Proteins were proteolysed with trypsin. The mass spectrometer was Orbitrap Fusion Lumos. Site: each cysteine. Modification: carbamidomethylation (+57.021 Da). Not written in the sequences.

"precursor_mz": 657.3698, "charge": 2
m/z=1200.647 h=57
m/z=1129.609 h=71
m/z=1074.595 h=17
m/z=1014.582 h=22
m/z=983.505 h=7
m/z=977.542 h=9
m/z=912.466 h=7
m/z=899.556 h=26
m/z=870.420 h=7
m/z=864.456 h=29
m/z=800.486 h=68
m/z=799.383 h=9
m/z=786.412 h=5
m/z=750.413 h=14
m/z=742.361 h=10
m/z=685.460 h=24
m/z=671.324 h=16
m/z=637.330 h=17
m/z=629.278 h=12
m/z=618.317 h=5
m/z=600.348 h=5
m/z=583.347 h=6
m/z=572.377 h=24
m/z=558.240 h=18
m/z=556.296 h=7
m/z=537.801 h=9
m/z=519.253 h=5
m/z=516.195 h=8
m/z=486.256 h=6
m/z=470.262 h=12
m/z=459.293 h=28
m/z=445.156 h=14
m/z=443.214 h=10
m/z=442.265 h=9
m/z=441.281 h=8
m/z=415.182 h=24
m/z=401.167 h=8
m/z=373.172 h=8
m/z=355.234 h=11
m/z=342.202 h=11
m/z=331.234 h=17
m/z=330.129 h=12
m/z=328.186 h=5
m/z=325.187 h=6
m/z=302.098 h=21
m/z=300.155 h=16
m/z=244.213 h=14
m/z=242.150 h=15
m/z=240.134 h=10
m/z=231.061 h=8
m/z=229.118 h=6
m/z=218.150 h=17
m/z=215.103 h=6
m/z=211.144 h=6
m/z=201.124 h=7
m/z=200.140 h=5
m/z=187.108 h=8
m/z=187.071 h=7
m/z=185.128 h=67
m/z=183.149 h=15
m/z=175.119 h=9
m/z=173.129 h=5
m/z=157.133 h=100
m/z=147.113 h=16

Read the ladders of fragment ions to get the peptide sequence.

A precursor at m/z 657.3698 with charge 2+ means a neutral mass of 1312.725 Da.

y ladder, read from the C-terminal end, beginning with water plus a proton (19.018):
y1 147.113: +128.095 = K
y2 218.150: +71.037 = A
y3 331.234: +113.084 = L/I
y4 459.293: +128.059 = Q
y5 572.377: +113.084 = L/I
y6 685.460: +113.083 = L/I
y7 800.486: +115.026 = D
y8 899.556: +99.070 = V
y9 1014.582: +115.026 = D
y10 1129.609: +115.027 = D
y11 1200.647: +71.038 = A
From the final y ion to the full peptide (MH+): 113.09 = L/I

The b series goes from the N-terminus, and its starting value is a proton (1.007):
b2 185.128: +184.121 = a mass that would fit A + L/I
b3 300.155: +115.027 = D
b4 415.182: +115.027 = D
b6 629.278: +214.096 = a mass that would fit D + V
b7 742.361: +113.083 = L/I
b9 983.505: +241.144 = a mass that would fit L/I + Q
Last b ion to MH+ minus water: 312.22 = a mass that would fit R + R

The peptide matched here is IADDVDLLQIAK; its mass is calculated as 1312.724 Da. The masses do not tell L from I, so that choice is not read from the ladders.

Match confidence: 99%
Identified fragments: 147.113 = y1; 157.133 = a2; 185.128 = b2; 187.071 = int(AD); 187.108 = int(DV-CO); 200.140 = y2-H2O; 201.124 = y2-NH3; 215.103 = int(DV); 218.150 = y2; 229.118 = int(DL); 231.061 = int(DD); 242.150 = int(LQ); 300.155 = b3; 302.098 = int(ADD); 328.186 = int(VDL); 330.129 = int(DDV); 331.234 = y3; 342.202 = int(DLL); 355.234 = int(LLQ); 401.167 = int(ADDV); 415.182 = b4; 441.281 = y8-H2O++; 442.265 = y4-NH3; 443.214 = int(DVDL); 445.156 = int(DDVD); 459.293 = y4; 470.262 = int(DLLQ); 572.377 = y5; 629.278 = b6; 685.460 = y6; 742.361 = b7; 800.486 = y7; 899.556 = y8; 983.505 = b9; 1014.582 = y9; 1129.609 = y10; 1200.647 = y11